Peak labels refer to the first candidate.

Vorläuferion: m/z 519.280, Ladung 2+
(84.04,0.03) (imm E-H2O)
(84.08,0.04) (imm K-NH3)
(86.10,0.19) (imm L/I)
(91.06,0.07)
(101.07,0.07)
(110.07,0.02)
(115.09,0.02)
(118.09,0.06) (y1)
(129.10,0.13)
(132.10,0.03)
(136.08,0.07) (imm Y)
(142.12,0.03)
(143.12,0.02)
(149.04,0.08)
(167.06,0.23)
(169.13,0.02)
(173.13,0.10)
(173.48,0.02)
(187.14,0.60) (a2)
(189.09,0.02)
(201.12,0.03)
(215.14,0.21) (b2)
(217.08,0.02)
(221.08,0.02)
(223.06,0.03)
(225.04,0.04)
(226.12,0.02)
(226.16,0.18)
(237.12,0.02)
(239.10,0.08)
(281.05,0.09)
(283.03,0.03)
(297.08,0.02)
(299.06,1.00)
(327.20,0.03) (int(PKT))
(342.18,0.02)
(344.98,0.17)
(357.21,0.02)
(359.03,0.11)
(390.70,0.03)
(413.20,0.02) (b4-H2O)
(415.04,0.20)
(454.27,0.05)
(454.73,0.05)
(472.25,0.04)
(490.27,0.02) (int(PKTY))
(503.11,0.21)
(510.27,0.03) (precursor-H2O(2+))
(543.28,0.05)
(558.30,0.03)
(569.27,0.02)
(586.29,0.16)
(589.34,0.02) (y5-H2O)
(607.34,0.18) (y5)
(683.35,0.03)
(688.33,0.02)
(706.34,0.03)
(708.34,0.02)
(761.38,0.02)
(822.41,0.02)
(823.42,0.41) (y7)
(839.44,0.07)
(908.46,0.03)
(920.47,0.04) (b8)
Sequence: TISEPKTYV, 90%
Chemical formula: C47H76N10O16
Explained intensity: 34%
Cleavages seen: 3 of 8
Source protein: Tyrosyl-DNA phosphodiesterase 2 (TDP2, O95551)
Position in protein: 77-85
Neutral mass: 1036.545 Da
Residues the ladder does not order: T1-I2, S3-E4, P5-Y8

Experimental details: Origin (species): Homo sapiens. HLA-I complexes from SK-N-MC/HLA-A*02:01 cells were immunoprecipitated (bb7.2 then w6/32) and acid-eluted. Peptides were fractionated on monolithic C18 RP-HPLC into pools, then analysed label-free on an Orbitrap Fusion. Sample details: run type: fraction series; strain: SK-N-MC expressing HLA-A*02:01; material: cells; health: Ewing sarcoma; treatment: interferon gamma; dose: 100 IU/mL; time: 24 h; extract: HLA class I peptides (bb7.2 immunoprecipitation); fraction: 4. Digestion enzyme: none used. Which instrument and fragmentation? Orbitrap Fusion and HCD.